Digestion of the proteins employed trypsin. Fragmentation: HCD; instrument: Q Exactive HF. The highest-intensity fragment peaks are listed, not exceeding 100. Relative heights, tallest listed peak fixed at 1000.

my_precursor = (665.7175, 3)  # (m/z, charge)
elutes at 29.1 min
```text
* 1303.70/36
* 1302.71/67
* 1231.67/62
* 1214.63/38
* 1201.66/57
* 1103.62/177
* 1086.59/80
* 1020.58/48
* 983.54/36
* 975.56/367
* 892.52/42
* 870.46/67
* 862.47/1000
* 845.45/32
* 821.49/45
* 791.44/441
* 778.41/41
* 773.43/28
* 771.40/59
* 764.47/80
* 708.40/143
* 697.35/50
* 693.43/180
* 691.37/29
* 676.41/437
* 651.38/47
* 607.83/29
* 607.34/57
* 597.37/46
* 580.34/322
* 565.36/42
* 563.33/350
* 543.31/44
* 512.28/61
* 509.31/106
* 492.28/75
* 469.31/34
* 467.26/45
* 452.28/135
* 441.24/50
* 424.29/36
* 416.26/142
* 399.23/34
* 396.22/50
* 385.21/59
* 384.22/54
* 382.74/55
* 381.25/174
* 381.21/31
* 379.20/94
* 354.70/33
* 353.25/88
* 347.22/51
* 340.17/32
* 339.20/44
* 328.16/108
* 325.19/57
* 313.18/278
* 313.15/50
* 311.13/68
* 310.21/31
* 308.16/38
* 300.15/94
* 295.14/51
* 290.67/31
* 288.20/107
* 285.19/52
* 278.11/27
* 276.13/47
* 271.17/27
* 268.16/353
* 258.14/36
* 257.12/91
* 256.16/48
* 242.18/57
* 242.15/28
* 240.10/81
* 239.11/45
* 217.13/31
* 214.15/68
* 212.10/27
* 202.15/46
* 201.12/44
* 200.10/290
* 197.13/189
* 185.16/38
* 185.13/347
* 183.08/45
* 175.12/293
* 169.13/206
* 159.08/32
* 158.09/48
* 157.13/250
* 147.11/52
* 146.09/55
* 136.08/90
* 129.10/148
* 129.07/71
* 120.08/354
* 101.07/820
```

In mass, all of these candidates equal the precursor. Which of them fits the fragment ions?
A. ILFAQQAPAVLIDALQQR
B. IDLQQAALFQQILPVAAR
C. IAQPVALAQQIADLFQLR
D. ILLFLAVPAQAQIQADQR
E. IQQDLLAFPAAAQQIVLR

Answer: C (IAQPVALAQQIADLFQLR). Compare the matched b and y ions: 1 for A, 2 for B, 21 for C, 1 for D and 3 for E.

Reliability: 0.99
Labelled peaks: 101.07 is Imm-Q | 120.08 is Imm-F | 157.13 is a2+ | 158.09 is y1-NH3+ | 169.13 is int PV-CO | 175.12 is y1+ | 185.13 is b2+ | 197.13 is int PV | 200.10 is int AQ | 214.15 is int QI-CO | 242.15 is int QI | 256.16 is int ALA | 257.12 is int QQ | 268.16 is int PVA | 271.17 is y2-NH3+ | 276.13 is int FQ | 285.19 is a3+ | 288.20 is y2+ | 300.15 is int IAD | 313.18 is b3+ | 325.19 is int QPV | 328.16 is int AQQ | 384.22 is int ALAQ | 396.22 is y6++ | 399.23 is y3-NH3+ | 416.26 is y3+ | 441.24 is int LAQQ | 452.28 is int PVALA | 492.28 is b5-NH3+ | 509.31 is b5+ | 543.31 is y9-H2O++ | 563.33 is y4+ | 580.34 is b6+ | 607.34 is y10-H2O++ | 607.83 is y10-NH3++ | 676.41 is y5+ | 693.43 is b7+ | 708.40 is y12++ | 764.47 is b8+ | 773.43 is y6-H2O+ | 791.44 is y6+ | 845.45 is y7-NH3+ | 862.47 is y7+ | 892.52 is b9+ | 975.56 is y8+ | 1020.58 is b10+ | 1086.59 is y9-NH3+ | 1103.62 is y9+ | 1231.67 is y10+ | 1302.71 is y11+